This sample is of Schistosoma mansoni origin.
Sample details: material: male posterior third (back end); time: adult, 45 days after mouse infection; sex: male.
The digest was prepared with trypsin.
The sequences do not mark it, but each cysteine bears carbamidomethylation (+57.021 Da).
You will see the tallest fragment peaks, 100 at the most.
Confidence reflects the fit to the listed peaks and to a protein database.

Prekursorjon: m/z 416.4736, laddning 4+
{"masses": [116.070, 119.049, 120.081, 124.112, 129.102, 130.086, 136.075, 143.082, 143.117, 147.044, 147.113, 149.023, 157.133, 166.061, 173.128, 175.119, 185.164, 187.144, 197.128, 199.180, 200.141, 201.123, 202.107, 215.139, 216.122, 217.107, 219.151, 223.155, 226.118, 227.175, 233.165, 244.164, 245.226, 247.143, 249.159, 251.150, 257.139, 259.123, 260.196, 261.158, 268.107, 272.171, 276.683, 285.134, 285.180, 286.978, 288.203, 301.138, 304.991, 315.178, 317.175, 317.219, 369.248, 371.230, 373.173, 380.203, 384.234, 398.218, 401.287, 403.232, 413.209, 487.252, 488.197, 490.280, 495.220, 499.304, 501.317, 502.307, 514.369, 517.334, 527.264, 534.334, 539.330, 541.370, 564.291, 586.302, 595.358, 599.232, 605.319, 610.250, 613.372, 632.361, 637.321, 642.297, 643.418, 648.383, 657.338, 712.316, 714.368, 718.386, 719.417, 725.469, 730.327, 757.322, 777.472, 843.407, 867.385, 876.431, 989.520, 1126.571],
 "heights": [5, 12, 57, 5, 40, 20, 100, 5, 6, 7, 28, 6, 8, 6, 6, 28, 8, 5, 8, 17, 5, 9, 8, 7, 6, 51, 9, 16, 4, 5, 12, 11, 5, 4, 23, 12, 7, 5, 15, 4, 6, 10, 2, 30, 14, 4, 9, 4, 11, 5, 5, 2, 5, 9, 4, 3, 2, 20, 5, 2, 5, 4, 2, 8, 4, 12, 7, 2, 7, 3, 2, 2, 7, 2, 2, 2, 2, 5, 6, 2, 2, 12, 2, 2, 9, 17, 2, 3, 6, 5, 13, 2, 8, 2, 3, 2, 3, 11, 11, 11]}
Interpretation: YIIFHIEDDKEIK
Estimated probability: 99%
Other possibilities: -
Elemental formula: C78H119N17O23
Precursor mass error: -0.7 ppm
Intensity explained: 39%
Bonds covered: 8 of 12
Protein match: Cofilin, actophorin, putative (G4LX89)
Position in protein: 26-38
Order not fixed by the main ion series: Y1-I3, E7-D8, K10-E11
Annotated peaks:
- 147.113: y1
- 260.196: y2
- 517.334: y4
- 632.361: y5
- 876.431: y7
- 989.520: y8
- 1126.571: y9
- 637.321: y10^2
- 129.102: y1-H2O
- 130.086: y1-NH3
- 371.230: y3-H2O
- 249.159: a2
- 373.173: int(DKE)
- 398.218: int(IFH)
- 488.197: int(EDDK)
- 495.220: int(HIED)
- 527.264: int(FHIE)
- 120.081: imm. F
- 136.075: imm. Y